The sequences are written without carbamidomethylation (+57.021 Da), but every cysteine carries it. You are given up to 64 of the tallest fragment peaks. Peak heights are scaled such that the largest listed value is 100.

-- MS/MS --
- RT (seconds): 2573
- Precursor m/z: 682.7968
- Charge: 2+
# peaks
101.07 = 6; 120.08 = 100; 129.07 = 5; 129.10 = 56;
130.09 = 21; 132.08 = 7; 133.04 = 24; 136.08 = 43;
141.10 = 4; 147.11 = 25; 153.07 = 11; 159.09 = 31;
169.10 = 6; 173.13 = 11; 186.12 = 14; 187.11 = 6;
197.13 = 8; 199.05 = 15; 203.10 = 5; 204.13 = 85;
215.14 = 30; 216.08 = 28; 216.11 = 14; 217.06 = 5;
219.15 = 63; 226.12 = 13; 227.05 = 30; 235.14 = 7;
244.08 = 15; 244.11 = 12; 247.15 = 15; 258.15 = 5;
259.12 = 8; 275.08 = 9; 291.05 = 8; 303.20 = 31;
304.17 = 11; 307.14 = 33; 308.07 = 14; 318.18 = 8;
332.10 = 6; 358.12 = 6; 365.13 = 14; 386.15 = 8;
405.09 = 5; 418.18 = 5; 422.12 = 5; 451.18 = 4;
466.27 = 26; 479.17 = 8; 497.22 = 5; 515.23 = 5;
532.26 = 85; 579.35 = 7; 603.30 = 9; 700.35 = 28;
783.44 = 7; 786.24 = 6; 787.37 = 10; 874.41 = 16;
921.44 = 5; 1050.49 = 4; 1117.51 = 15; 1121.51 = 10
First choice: CM(+15.99)NCGFIYVGK
Confidence: 99%
Close rivals: none found
Formula: C58H89N15O17S3
Error: +4.9 ppm
Share of listed intensity explained: 47%
Bond coverage: 8 of 10
Source protein: Rubrerythrin (rbr, A0A0B7GXI4)
Location: 158-168
Fragment ions: 147.11 is y1; 204.13 is y2; 303.20 is y3; 466.27 is y4; 579.35 is y5; 783.44 is y7; 308.07 is b2; 422.12 is b3; 786.24 is b6; 129.10 is y1-H2O; 130.09 is y1-NH3; 186.12 is y2-H2O; 187.11 is y2-NH3; 244.08 is b2-CH4SO; 358.12 is b3-CH4SO; 405.09 is b3-NH3; 133.04 is a1; 318.18 is int GFI; 332.10 is int NCG; 365.13 is int CGF; 479.17 is int NCGF; 120.08 is immonium F; 136.08 is immonium Y

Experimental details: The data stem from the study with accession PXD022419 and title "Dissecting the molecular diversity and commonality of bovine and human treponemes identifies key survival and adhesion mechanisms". The protein sample was treated with trypsin for digestion. Instrument = Q Exactive.